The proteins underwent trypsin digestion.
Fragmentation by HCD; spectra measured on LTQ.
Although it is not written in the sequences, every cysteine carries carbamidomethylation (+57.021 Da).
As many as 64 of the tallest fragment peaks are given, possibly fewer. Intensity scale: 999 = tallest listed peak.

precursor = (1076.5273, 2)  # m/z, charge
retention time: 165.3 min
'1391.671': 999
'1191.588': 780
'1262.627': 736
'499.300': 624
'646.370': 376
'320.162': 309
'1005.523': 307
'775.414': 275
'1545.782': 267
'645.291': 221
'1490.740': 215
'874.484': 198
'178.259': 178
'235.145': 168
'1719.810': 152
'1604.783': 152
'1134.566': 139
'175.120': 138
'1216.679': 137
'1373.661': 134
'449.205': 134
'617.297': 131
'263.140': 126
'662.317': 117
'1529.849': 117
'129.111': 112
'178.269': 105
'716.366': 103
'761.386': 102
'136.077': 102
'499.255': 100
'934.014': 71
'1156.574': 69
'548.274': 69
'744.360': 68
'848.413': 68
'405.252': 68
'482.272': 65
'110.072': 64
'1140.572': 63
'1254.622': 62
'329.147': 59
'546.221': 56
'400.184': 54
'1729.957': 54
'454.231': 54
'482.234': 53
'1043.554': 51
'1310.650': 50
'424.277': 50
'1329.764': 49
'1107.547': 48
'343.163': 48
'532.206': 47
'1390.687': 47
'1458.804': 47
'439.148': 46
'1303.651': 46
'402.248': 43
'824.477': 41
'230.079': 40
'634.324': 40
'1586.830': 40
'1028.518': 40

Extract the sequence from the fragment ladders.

Neutral precursor mass: 2151.040 Da, from m/z 1076.5273 at charge 2+.

y fragments, read from the C-terminus, starting with one water and one proton (19.018):
y1 175.120: +156.102 = R
y? 402.248: +227.128 = a gap that could be A + R, or L/I + N, or Q + V
y? 499.300: +97.052 = P
y? 646.370: +147.070 = F
y? 775.414: +129.044 = E
y? 874.484: +99.070 = V
y? 1005.523: +131.039 = M
y? 1134.566: +129.043 = E
y? 1191.588: +57.022 = G
y? 1262.627: +71.039 = A
y? 1391.671: +129.044 = a mass that would fit E
y? 1490.740: +99.069 = V
y? 1604.783: +114.043 = N
y? 1719.810: +115.027 = D
MH+ minus the last y ion: 432.24 = a stretch of undetermined residues

b ions: N-terminus first, starting mass one proton (1.007):
b2 263.140: +262.133 = a gap that could be V + Y
b3 320.162: +57.022 = G
b5 548.274: +228.112 = a gap that could be D + L/I, or E + V, or M + P
b6 662.317: +114.043 = N
b7 761.386: +99.069 = V

Joining the ladders at b 320.162 and y 1719.810: 113.08 = L/I

What the steps support is [262.133 Da]GLDNV[129.044 Da]AGEMVEFP[227.128 Da]R; they leave the rest open. L stands for leucine or isoleucine, which have the same mass.

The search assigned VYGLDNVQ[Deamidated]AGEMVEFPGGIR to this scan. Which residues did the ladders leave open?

VY accounts for the 262.133 gap (calc. 262.132).
Q[Deamidated] accounts for the 129.044 gap (calc. 129.043).
GGI accounts for the 227.128 gap (calc. 227.127).
Whole peptide: calculated 2151.031 Da, measured 2151.040.

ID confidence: 0.99
Peaks accounted for:
136.077,Imm-Y
175.120,y1
230.079,internal DN
235.145,a2
263.140,b2
320.162,b3
329.147,internal DNV
343.163,internal LDN
400.184,internal GLDN
402.248,y4
449.205,internal YGLD
482.272,y5-NH3
499.300,y5
548.274,b5
634.324,a6
645.291,b6-NH3
646.370,y6
662.317,b6
744.360,b7-NH3
761.386,b7
775.414,y7
874.484,y8
1005.523,y9
1134.566,y10
1191.588,y11
1262.627,y12
1373.661,y13-H2O
1391.671,y13
1490.740,y14
1604.783,y15
1719.810,y16